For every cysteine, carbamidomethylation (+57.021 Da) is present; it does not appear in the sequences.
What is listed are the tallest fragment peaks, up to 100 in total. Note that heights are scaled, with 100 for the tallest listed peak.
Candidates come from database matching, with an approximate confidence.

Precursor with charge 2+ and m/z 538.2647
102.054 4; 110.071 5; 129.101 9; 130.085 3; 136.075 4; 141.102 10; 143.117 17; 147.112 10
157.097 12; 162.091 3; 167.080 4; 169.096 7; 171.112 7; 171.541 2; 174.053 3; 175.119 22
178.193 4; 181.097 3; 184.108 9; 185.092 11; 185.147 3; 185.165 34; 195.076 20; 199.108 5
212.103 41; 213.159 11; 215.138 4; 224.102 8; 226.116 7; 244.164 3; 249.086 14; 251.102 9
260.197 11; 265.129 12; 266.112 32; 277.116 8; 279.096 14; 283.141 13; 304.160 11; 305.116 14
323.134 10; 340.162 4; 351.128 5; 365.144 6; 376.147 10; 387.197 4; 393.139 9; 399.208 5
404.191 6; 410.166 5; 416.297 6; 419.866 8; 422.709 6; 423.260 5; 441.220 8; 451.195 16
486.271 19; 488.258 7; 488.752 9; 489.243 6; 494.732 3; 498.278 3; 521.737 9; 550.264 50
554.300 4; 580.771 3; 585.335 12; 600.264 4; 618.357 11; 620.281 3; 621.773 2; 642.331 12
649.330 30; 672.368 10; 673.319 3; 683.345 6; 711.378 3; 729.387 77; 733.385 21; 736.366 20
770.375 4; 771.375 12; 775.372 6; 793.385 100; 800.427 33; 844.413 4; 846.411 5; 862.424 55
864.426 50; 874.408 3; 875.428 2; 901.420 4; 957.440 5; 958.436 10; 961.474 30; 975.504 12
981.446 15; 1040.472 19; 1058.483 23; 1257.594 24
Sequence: NPAGSVVM(ox)ER
ID confidence: 99%
Theoretical neutral mass: 1074.5128 Da
Precursor mass error: +1.9 ppm
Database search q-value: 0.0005
Precursor neutral mass: 1074.515 Da
What each peak is: [(175.119, "y1"), (304.160, "y2"), (451.195, "y3"), (550.264, "y4"), (649.330, "y5"), (736.366, "y6"), (793.385, "y7"), (864.426, "y8"), (961.474, "y9"), (212.103, "b2"), (283.141, "b3"), (340.162, "b4"), (901.420, "b9"), (387.197, "y3-CH4SO"), (585.335, "y5-CH4SO"), (672.368, "y6-CH4SO"), (729.387, "y7-CH4SO"), (775.372, "y7-H2O"), (800.427, "y8-CH4SO"), (846.411, "y8-H2O"), (195.076, "b2-NH3"), (265.129, "b3-H2O"), (266.112, "b3-NH3"), (323.134, "b4-NH3"), (410.166, "b5-NH3"), (184.108, "a2"), (226.116, "int(PAG)"), (102.054, "E immonium")]

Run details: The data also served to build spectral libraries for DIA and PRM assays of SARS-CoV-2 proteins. Digestion enzyme: trypsin. Spectra were acquired on Orbitrap Fusion Lumos.